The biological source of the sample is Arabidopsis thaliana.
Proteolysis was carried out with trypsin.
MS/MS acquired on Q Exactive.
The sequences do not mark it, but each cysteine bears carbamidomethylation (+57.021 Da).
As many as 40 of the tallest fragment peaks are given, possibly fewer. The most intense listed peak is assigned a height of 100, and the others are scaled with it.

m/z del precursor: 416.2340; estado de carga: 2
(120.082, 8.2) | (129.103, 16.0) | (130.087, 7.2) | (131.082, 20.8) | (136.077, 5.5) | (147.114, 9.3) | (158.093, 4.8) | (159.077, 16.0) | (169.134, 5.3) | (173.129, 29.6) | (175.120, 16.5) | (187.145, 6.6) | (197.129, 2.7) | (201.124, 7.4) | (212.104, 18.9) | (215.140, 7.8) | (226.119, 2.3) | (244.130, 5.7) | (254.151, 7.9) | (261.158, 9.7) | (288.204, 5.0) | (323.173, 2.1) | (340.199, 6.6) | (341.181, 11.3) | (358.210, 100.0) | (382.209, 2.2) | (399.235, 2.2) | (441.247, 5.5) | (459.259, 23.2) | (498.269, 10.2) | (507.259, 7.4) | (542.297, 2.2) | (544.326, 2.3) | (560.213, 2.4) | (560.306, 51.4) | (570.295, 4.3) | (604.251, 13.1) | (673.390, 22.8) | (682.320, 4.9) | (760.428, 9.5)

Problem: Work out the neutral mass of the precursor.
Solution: Multiplying (m/z − 1.00728) by 2 gives a neutral mass of 830.453 Da.

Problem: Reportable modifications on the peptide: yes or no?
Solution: Modifications to report: none.

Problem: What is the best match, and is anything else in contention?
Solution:
  ASITTPNK: 0.99

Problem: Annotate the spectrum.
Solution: y3 (358.210), y5 (560.306), int. SI-CO (173.129), y4 (459.259), y6 (673.390), a2 (131.082), int. PN (212.104), b2 (159.077), y1-H2O (129.103), y3-NH3 (341.181), y2 (261.158), y7 (760.428), y1 (147.114), b3-H2O (254.151), int. IT (215.140), int. SI (201.124), y1-NH3 (130.087), y3-H2O (340.199), int. IT-CO (187.145), y2-NH3 (244.130), y4-H2O (441.247), int. IT-H2O (197.129), y5-H2O (542.297)

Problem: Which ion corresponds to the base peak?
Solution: The ion y3 gives the peak at m/z 358.210; it corresponds to the last 3 residues (PNK), charge 1+.

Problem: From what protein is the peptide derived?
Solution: Glutathione S-transferase DHAR3, chloroplastic (DHAR3, Q8LE52), residues 55 to 62; the same sequence is also encoded elsewhere (other genes: 2).

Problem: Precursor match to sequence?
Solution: theoretical_mz=416.2322; error=+4.4 ppm.

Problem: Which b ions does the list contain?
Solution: b2.